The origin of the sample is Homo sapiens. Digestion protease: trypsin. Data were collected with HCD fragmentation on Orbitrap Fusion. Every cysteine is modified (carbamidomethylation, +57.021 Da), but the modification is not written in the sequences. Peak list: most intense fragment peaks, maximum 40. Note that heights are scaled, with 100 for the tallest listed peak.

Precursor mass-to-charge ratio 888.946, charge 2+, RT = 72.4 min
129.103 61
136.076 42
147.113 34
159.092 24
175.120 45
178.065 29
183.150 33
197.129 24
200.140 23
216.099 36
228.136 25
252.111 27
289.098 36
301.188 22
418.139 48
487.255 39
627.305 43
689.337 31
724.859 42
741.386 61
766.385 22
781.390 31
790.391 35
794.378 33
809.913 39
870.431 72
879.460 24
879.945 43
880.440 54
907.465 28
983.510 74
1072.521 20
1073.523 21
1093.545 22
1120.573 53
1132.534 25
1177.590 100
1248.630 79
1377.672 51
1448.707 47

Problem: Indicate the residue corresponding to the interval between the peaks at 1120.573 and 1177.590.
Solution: Spacing 57.017 -> glycine (G), residue mass 57.021.

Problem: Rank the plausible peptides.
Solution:
  SAGLAEAGHLEGHCLVR [very strong]

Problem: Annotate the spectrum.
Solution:
- 175.120: y1
- 741.386: y6
- 870.431: y7
- 983.510: y8
- 1120.573: y9
- 1177.590: y10
- 1248.630: y11
- 1377.672: y12
- 689.337: y12(2+)
- 1448.707: y13
- 724.859: y13(2+)
- 809.913: y15(2+)
- 216.099: b3
- 794.378: b9
- 907.465: b10
- 766.385: a9
- 879.945: p-18(2+)
- 880.440: p-17(2+)